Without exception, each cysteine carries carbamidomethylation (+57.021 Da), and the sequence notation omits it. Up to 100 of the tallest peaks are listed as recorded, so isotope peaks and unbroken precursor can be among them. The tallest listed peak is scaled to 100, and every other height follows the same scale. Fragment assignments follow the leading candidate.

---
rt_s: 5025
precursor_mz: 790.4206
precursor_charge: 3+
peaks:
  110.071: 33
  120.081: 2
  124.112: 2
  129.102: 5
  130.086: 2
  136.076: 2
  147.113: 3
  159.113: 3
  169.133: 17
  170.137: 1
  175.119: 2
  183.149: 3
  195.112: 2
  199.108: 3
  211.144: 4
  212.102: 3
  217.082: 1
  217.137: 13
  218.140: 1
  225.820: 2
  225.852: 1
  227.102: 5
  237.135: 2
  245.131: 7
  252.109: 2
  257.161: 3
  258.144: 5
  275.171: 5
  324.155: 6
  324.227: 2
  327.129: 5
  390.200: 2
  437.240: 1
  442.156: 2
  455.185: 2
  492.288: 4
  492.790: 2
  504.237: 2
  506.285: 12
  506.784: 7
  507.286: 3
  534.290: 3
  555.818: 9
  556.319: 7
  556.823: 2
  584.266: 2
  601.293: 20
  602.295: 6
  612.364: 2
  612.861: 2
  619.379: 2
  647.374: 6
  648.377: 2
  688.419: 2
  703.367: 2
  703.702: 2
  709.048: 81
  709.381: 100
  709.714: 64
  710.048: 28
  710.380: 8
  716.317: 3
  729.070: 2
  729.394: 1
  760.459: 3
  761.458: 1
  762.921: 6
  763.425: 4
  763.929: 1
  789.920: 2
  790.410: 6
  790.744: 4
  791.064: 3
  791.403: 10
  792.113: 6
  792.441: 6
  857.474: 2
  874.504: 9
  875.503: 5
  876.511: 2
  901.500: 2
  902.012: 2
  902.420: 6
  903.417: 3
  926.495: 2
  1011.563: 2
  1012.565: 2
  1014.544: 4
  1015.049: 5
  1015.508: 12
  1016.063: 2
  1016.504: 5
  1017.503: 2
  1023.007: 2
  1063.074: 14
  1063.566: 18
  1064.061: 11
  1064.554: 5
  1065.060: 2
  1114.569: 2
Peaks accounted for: y1 147.11, y2 275.17, y3 390.20, y4 504.24, y5 601.29, y6 716.32, y8 902.42, y9 1015.51, y10 1114.57, y16^2+ 901.50, y18^2+ 1014.54, y19^2+ 1063.07, y19^3+ 709.05, b2 245.13, y1-H2O 129.10, y1-NH3 130.09, y2-H2O 257.16, y2-NH3 258.14, y5-NH3 584.27, a2 217.14, int PPE 324.16, int PII 324.23, int DPN 327.13, int PEPI 437.24, int DPND 442.16, int PNDQ 455.19, int PPEPI 534.29, int PPEPII 647.37, imm. H 110.07, a2 iso1 218.14, y5 iso1 602.30, int PPEPII iso1 648.38, y19^3+ iso1 709.38, y19^3+ iso2 709.71, y19^3+ iso3 710.05, y8 iso1 903.42, y18^2+ iso1 1015.05, y9 iso1 1016.50, y9 iso2 1017.50
Peptide call: LMPPEPIIINHVISVDPNDQK
Probability: 99%
Modifications: none
Elemental formula: C106H173N27O32S
Intensity explained: 66%
Bond coverage: 12 of 20
Source protein: SWI/SNF-related matrix-associated actin-dependent regulator of chromatin subfamily D member 1 (SMARCD1, Q96GM5)
Protein positions: 365-385
Taxon: Homo sapiens
Specificity: one end was not made by the enzyme
Residues the ladder does not order: L1-M2, P4-E5, P6-H11, S14-V15

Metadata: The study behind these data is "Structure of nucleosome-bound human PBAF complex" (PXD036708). Source species: Homo sapiens. Sample conditions: strain: Expi293F; material: purified recombinant PBAF complex bound to acetylated nucleosome; treatment: DSS cross-linking with ADP-BeF3. Proteins were subjected to digestion with trypsin. Instrument used: Q Exactive. Fragmentation used: HCD.